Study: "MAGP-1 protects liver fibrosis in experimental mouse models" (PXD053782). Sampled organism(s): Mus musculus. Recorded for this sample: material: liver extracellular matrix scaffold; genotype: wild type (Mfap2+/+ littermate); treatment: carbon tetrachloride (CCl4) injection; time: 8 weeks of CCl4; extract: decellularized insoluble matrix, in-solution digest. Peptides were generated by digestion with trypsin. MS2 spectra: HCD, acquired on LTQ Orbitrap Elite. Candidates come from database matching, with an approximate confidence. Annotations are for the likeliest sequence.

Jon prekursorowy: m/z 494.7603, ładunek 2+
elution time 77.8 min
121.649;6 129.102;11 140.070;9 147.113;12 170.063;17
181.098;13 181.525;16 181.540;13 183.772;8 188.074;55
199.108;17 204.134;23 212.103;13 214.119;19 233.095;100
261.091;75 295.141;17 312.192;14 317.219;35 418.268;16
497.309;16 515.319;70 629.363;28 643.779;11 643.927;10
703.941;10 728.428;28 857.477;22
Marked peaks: y1 +K = 147.113, y2 +G = 204.134, y3 +L = 317.219, y4 +T = 418.268, y5 +P = 515.319, y6 +N = 629.363, y7 +V = 728.428, y8 +E = 857.477, b2 +ME = 261.091, y1-H2O = 129.102, y5-H2O = 497.309, a2 = 233.095, PT-H2O internal = 181.098, PT internal = 199.108, NP internal = 212.103, VN internal = 214.119, PTL internal = 312.192
Call: MEVNPTLGK (prob. 99%)
Theoretical neutral mass: 987.5059 Da
Precursor error: +0.1 ppm
Matched intensity: 75%
Protein match: Arginase-1 (Arg1, Q61176)
Protein positions: 276-284
Neutral mass: 987.506 Da